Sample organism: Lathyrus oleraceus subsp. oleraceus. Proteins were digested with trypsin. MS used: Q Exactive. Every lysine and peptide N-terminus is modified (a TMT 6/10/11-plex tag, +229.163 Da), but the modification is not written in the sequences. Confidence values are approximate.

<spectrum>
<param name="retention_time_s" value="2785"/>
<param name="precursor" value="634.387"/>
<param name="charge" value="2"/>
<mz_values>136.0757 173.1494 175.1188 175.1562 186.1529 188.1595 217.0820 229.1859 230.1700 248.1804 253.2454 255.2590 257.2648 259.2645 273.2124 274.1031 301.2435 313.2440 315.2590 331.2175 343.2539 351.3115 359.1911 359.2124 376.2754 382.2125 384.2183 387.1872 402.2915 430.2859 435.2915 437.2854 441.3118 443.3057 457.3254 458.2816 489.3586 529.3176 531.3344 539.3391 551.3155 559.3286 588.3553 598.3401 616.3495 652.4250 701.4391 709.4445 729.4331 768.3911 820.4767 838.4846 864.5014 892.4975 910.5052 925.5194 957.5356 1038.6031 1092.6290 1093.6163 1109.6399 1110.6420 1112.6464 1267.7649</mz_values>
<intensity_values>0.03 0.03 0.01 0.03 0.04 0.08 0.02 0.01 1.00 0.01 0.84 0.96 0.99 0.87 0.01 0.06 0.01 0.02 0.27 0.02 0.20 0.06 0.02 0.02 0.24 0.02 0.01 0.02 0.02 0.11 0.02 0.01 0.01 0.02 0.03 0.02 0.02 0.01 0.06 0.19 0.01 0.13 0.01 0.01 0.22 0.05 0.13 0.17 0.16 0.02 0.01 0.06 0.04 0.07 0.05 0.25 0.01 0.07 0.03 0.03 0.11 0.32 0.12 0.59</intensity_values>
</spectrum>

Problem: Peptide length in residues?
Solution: Length: 7 residues.

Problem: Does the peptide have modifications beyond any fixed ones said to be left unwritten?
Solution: No, none.

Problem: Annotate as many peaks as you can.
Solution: 230.1700 intact tag, 1267.7649 p, 315.2590 a1, 925.5194 y6, 376.2754 y1, 616.3495 b4, 343.2539 b1, 539.3391 y2, 709.4445 y4, 729.4331 b5, 559.3286 b3, 701.4391 a5, 430.2859 b2, 892.4975 b6, 531.3344 a3, 274.1031 int(SEG), 838.4846 y5, 652.4250 y3, 864.5014 a6, 136.0757 imm Y, 402.2915 a2, 387.1872 int(SEGL), 588.3553 a4, 820.4767 y5-18, 598.3401 b4-18

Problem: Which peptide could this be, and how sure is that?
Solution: ISEGLYK
Reliability: 99%
Also possible: nothing close

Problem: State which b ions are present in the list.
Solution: b1, b2, b3, b4, b5 and b6.

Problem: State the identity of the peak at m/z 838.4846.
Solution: The m/z 838.4846 peak is y5, meaning the last 5 residues (EGLYK), charge 1+.

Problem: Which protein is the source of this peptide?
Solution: Low-temperature-induced 65 kDa protein (KIW84_012911, A0A9D5BIT4, Pisum sativum), residues 921 to 927.

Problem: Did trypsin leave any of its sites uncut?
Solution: No missed sites.